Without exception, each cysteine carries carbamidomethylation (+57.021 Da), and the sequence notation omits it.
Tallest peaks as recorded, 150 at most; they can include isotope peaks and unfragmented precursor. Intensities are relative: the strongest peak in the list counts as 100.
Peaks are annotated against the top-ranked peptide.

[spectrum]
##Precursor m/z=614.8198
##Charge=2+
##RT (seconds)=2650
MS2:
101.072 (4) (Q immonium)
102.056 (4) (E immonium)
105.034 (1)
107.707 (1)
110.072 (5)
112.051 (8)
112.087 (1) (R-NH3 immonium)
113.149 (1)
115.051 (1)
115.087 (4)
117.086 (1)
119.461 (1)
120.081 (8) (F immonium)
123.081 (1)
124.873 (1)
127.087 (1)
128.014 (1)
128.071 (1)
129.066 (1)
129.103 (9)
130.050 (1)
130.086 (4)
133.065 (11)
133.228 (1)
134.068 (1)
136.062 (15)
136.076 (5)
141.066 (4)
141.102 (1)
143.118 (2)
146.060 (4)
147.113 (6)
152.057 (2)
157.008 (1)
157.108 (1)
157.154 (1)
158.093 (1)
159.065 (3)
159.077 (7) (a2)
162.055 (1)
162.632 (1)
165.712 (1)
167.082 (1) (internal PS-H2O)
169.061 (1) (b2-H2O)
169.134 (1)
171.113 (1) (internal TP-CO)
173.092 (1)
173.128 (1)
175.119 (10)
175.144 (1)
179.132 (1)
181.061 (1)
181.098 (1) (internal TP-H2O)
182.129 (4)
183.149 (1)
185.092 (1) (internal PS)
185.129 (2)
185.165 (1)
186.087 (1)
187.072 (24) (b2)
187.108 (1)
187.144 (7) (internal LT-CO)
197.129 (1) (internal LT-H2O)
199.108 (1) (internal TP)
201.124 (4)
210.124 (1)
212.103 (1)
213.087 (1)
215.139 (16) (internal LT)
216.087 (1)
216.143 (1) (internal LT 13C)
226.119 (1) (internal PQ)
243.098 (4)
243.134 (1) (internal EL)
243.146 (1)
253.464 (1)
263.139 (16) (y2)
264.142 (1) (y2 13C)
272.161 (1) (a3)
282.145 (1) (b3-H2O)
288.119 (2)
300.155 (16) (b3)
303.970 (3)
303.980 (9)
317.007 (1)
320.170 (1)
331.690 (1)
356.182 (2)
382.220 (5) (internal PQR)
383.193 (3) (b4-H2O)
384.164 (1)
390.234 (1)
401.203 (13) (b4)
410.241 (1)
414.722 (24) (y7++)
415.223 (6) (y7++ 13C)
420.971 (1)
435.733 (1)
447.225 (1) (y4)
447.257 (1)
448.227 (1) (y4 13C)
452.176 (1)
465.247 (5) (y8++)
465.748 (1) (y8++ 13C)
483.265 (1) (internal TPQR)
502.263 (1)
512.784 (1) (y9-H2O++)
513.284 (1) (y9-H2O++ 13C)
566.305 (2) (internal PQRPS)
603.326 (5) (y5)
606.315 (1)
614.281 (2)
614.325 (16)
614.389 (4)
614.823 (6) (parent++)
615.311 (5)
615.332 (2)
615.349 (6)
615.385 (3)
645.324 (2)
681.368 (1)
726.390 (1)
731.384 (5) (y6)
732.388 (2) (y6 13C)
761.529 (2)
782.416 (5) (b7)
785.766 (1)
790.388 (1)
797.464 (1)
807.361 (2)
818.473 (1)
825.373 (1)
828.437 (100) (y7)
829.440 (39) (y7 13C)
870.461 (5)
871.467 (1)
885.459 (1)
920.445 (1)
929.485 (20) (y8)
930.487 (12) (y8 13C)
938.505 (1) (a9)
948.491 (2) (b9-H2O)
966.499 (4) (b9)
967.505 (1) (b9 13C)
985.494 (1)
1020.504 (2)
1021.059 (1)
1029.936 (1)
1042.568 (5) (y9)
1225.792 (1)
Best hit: GELTPQRPSPF (0.99)
Chemical formula: C55H85N15O17
Error: +0.2 ppm
Share of listed intensity explained: 63%
Bonds covered: 7 of 10
Termini: one end was not made by the enzyme
Residues the ladder does not order: G1-E2, P8-S9, P10-F11

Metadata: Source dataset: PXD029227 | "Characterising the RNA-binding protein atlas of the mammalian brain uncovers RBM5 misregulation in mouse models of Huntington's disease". The sample material stems from Mus musculus. Experimental condition: material: brain hemisphere dissociated cells; genotype: wild type (R6/2 littermate); treatment: UV cross-linked (254 nm); extract: oligo(dT) pull-down of RNA-bound peptides; method: Q Exactive HF, C18 nanoLC, DDA. Peptides were produced with trypsin as the protease. Fragmentation was carried out by HCD.